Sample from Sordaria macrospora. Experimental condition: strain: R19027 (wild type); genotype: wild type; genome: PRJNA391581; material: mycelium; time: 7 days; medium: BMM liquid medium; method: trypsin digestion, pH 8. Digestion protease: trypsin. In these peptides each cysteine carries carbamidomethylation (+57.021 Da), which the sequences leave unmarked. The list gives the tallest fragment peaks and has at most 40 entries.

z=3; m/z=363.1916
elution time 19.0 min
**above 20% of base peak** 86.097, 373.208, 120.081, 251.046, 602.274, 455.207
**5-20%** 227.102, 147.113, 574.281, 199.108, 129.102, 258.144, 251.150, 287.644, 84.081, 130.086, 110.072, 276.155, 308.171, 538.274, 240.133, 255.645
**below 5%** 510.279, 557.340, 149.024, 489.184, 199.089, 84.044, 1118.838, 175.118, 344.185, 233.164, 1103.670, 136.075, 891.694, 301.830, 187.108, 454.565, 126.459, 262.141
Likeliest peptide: IHGM[+15.9949]FIPEK 99%
Mass error: -0.2 ppm
Matched intensity: 81%
Bonds covered: 7 of 8
From protein: C2H2-type domain-containing protein (SMACR_01085, A0A8S8ZZ38)
Position in protein: 259-267
Protein's organism: Sordaria macrospora
Assigned peaks:
* 84.044 = imm. E-18
* 84.081 = imm. K-17
* 86.097 = imm. L/I
* 110.072 = imm. H
* 120.081 = imm. F
* 129.102 = y1-18
* 130.086 = y1-17
* 147.113 = y1
* 187.108 = y3(2+)
* 199.108 = PE-28 internal
* 227.102 = PE internal
* 251.150 = b2
* 258.144 = y2-18
* 276.155 = y2
* 308.171 = b3
* 373.208 = y3
* 455.207 = b4
* 538.274 = b5-64
* 574.281 = a5
* 602.274 = b5